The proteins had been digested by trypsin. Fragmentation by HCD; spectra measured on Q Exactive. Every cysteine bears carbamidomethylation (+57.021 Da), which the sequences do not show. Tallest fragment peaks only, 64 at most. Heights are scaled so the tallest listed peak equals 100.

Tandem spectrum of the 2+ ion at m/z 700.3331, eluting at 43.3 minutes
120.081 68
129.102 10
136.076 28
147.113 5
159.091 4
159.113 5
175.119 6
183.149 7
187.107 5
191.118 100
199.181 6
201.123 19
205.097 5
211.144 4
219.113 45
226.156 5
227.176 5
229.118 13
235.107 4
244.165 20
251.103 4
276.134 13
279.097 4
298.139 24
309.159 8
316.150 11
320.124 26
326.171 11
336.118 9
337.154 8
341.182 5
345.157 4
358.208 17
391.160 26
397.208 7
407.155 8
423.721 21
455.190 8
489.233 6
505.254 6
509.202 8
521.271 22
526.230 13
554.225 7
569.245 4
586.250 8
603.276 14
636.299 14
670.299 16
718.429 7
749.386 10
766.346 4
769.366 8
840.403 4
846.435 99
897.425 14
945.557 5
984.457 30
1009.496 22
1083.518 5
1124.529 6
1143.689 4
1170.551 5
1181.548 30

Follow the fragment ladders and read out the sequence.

The precursor, m/z 700.3331 with charge state 2+, has neutral mass 1398.652 Da.

y series, read from the C-terminus, starting from water plus a proton (19.018):
y1 147.113: +128.095 = K
y2 244.165: +97.052 = P
y3 358.208: +114.043 = N
y4 521.271: +163.063 = Y
y5 636.299: +115.028 = D
y6 749.386: +113.087 = L/I
y7 846.435: +97.049 = P
y8 1009.496: +163.061 = Y
y9 1124.529: +115.033 = D
y10 1181.548: +57.019 = G
Interval from the last y ion to the full peptide (MH+): 218.11 = a gap that could be A + F

b ions read from the N-terminal end; the starting point is a proton (1.007):
b2 219.113: +218.106 = a gap that could be A + F
b3 276.134: +57.021 = G
b4 391.160: +115.026 = D
b5 554.225: +163.065 = Y

Combined: [218.106]GDYPLDYNPK. These steps give only the mass of each gap. L = Leu or Ile.

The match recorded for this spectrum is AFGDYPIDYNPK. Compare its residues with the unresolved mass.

AF weighs 218.106, for the gap of 218.106.
The whole peptide comes to 1398.646 Da, against 1398.652 measured.

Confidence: 0.99
Assignments: 147.113 y1+ +K, 244.165 y2+ +P, 358.208 y3+ +N, 521.271 y4+ +Y, 636.299 y5+ +D, 749.386 y6+ +I, 846.435 y7+ +P, 423.721 y7++, 1009.496 y8+ +Y, 505.254 y8++, 1124.529 y9+ +D, 1181.548 y10+ +G, 219.113 b2+ +AF, 276.134 b3+ +G, 391.160 b4+ +D, 554.225 b5+ +Y, 129.102 y1-H2O+, 226.156 y2-H2O+, 341.182 y3-NH3+, 191.118 a2+, 526.230 a5+, 183.149 internal PI-CO, 201.123 internal ID-CO, 205.097 internal FG, 211.144 internal PI, 229.118 internal ID, 251.103 internal DY-CO, 279.097 internal DY, 320.124 internal FGD, 326.171 internal PID, 336.118 internal GDY, 489.233 internal DYPI, 603.276 internal PIDYN, 120.081 F immonium, 136.076 Y immonium